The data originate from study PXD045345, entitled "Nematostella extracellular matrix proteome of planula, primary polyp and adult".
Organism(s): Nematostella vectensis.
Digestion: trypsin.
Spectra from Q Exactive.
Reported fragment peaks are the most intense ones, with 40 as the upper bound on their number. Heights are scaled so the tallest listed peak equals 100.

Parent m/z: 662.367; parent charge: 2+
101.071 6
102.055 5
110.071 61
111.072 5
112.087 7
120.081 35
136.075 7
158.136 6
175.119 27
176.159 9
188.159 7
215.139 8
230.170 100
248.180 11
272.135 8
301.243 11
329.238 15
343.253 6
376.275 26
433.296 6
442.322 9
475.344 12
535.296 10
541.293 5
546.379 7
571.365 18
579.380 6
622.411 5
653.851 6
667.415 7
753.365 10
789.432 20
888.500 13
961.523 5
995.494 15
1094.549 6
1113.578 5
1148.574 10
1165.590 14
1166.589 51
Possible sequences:
- [+229.1629]-VLEW[+31.9898]VFNR: 90%
PTMs: a TMT 6/10/11-plex tag on the N-terminus and dioxidation on W4
Chemical formula: C59[13C]4H95N14[15N]O16
Monoisotopic mass: 1322.7186 Da
Matched intensity: 51%
Backbone bonds with an ion: 6 of 7
Protein match: phosphoenolpyruvate carboxykinase (GTP) (NEMVEDRAFT_v1g166171, A7S417)
Position in protein: 536-543
Order not shown by the fragments: F6-N7
Peak assignments: 230.170: cleaved tag, 120.081: imm(F), 175.119: y1, 789.432: b4, 571.365: b3, 329.238: b1, 995.494: y7, 888.500: b5, 301.243: a1, 535.296: y4, 753.365: y5, 442.322: b2, 272.135: y2-NH3, 112.087: imm(R-NH3), 653.851: precursor-NH3 2+, 102.055: imm(E)